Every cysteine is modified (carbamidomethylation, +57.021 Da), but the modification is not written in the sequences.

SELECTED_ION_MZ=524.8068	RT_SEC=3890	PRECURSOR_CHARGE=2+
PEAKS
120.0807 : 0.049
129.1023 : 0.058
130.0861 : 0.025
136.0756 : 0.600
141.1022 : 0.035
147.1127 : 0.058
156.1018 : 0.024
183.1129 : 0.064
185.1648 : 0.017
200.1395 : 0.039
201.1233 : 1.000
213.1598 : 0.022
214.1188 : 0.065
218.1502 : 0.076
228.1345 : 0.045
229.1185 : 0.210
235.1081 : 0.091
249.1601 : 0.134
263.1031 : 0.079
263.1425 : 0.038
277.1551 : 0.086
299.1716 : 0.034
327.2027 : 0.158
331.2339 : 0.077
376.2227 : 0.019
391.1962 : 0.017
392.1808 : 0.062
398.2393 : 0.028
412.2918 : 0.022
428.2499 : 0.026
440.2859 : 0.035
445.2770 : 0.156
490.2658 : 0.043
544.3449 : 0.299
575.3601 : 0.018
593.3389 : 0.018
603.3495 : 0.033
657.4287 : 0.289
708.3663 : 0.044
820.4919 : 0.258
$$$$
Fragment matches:
y_1	147.1127
y_2	218.1502
y_3	331.2339
y_4	445.2770
y_5	544.3449
y_6	657.4287
y_7	820.4919
b_2	229.1185
b_3	392.1808
y_1-H2O	129.1023
y_1-NH3	130.0861
y_2-H2O	200.1395
y_4-NH3	428.2499
a_2	201.1233
LV-CO internal	185.1648
LV internal	213.1598
VN internal	214.1188
NL internal	228.1345
LY-CO internal	249.1601
LY internal	277.1551
NLA internal	299.1716
LVN internal	327.2027
YLV internal	376.2227
VNLA internal	398.2393
LVNL internal	440.2859
YLVN internal	490.2658
Y immonium	136.0756
Top candidate: DLYLVNLAK
Posterior probability: 99%
Mods: none
Calculated mass: 1047.5964 Da
Precursor error: +2.5 ppm
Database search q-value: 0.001
Observed mass: 1047.599 Da
Residues whose order the peaks leave open: D1-L2

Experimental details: Digested with trypsin. Acquired on Orbitrap Exploris 480 with HCD.